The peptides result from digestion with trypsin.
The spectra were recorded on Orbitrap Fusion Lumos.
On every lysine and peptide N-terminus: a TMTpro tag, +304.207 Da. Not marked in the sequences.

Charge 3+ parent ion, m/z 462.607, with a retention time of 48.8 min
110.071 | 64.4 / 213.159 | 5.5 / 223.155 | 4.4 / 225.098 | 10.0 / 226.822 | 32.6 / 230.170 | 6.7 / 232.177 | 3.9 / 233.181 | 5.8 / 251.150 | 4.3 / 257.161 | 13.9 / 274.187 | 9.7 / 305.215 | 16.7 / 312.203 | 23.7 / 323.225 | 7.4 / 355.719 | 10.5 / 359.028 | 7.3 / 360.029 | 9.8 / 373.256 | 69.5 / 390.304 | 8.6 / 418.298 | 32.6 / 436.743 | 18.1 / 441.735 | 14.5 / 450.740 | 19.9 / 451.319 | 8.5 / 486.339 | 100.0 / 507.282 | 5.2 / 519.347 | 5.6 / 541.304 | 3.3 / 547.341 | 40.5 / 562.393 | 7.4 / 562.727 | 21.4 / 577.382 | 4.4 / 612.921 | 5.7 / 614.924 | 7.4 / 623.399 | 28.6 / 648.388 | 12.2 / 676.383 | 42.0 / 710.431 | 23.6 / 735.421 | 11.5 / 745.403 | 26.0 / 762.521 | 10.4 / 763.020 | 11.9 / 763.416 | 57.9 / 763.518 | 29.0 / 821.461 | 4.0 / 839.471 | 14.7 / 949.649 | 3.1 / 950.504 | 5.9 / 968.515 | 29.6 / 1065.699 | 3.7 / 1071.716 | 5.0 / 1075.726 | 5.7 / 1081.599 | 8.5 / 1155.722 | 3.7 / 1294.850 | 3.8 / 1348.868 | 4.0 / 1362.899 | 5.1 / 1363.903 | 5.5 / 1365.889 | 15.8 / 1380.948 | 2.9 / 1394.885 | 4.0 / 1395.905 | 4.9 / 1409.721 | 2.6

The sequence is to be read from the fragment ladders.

Precursor (3+) at m/z 462.607: neutral mass 1384.799 Da.

y ladder, starting at 19.018 for water plus a proton, read from the C-terminus:
y2 274.187: +255.169 = a gap, perhaps R + V
y3 373.256: +99.069 = V
y4 486.339: +113.083 = L/I
y5 623.399: +137.060 = H
y6 710.431: +87.032 = S
y7 839.471: +129.040 = E
y8 968.515: +129.044 = E
Gap from the last y ion to MH+: 417.29 = L/I with the terminal +304.21

b series, read from the N-terminus, beginning at a proton (1.007):
b1 418.298: +417.291 = L/I with the terminal +304.21
b2 547.341: +129.043 = E
b3 676.383: +129.042 = E
b4 763.416: +87.033 = S

From these steps alone: LEESHLV<255.169>. Mass does not tell L from I, so L stands for either.

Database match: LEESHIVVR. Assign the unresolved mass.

VR weighs 255.170, for the gap of 255.169.
Total: 1384.800 Da calculated, 1384.799 Da from the precursor.

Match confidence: 0.99
Peaks accounted for: 110.071 [imm H], 213.159 [int. IV], 223.155 [int. HI-CO], 225.098 [int. SH], 251.150 [int. HI], 257.161 [y2-NH3], 274.187 [y2], 305.215 [intact tag], 312.203 [y5++], 355.719 [y6++], 373.256 [y3], 390.304 [a1], 418.298 [b1], 441.735 [b5-H2O++], 450.740 [b5++], 486.339 [y4], 507.282 [b6++], 519.347 [a2], 547.341 [b2], 623.399 [y5], 648.388 [a3], 676.383 [b3], 710.431 [y6], 735.421 [a4], 745.403 [b4-H2O], 763.416 [b4], 821.461 [y7-H2O], 839.471 [y7], 950.504 [y8-H2O], 968.515 [y8]